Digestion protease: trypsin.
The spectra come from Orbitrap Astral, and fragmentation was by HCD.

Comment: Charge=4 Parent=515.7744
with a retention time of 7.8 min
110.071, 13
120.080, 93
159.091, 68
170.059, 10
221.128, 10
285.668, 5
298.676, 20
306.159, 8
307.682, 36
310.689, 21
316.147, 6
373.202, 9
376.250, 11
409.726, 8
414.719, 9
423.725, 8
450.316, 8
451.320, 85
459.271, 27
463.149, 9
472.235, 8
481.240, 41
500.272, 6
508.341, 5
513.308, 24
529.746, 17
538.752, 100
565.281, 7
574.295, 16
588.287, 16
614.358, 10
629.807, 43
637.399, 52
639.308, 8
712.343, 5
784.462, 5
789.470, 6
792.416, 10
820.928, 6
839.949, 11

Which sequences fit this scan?
(+304.21)-AHTMTDDVTFWK(+304.21), 99%

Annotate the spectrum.
b7²⁺: 538.752
immonium F: 120.080
y1: 451.320
immonium W: 159.091
y2: 637.399
b9-H2O²⁺: 629.807
b6²⁺: 481.240
b3²⁺: 307.682
b2: 513.308
y2-NH3²⁺: 310.689
b3-H2O²⁺: 298.676
b7-H2O²⁺: 529.746
b8²⁺: 588.287
immonium H: 110.071
b1: 376.250
b3: 614.358
b5-H2O²⁺: 414.719
internal MTDD: 463.149
b4²⁺: 373.202
b5²⁺: 423.725
b6-H2O²⁺: 472.235
internal DVT: 316.147
b10²⁺: 712.343
y3: 784.462

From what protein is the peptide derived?
Clathrin heavy chain 1 (CLTC, Q00610), residues 101 to 112.